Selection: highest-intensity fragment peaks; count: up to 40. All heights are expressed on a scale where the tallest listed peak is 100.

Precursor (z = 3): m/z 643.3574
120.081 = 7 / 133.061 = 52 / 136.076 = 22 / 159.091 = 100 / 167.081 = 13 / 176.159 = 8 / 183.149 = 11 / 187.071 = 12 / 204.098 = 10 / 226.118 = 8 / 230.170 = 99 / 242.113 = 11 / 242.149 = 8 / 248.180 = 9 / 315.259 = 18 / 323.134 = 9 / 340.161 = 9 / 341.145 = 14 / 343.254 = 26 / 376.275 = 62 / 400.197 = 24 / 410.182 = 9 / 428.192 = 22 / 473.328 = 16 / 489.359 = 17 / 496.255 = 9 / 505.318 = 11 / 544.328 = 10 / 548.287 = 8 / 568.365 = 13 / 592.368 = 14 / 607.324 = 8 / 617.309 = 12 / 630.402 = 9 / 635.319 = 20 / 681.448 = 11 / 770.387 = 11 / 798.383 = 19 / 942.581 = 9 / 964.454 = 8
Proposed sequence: [+229.1629]-SSGSSYPSLLQCLK[+229.1629], probability 0.90
Modifications: a TMT 6/10/11-plex tag on the N-terminus and a TMT 6/10/11-plex tag on K14; Mass error: +0.7 ppm; Intensity explained: 39%; Backbone bonds with an ion: 6 of 13; Precursor neutral mass: 1927.050 Da; Residues whose order the peaks leave open: S1-S4, P7-Q11
Ion assignments: 230.170 cleaved tag, 376.275 y1, 136.076 imm(Y), 635.319 b5, 798.383 b6, 489.359 y2, 592.368 y3, 617.309 b5-H2O, 770.387 a6, 607.324 a5, 548.287 b4, 964.454 b8-H2O

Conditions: Protease for the digest: trypsin. Fragmentation was carried out by HCD, with Q Exactive as the instrument.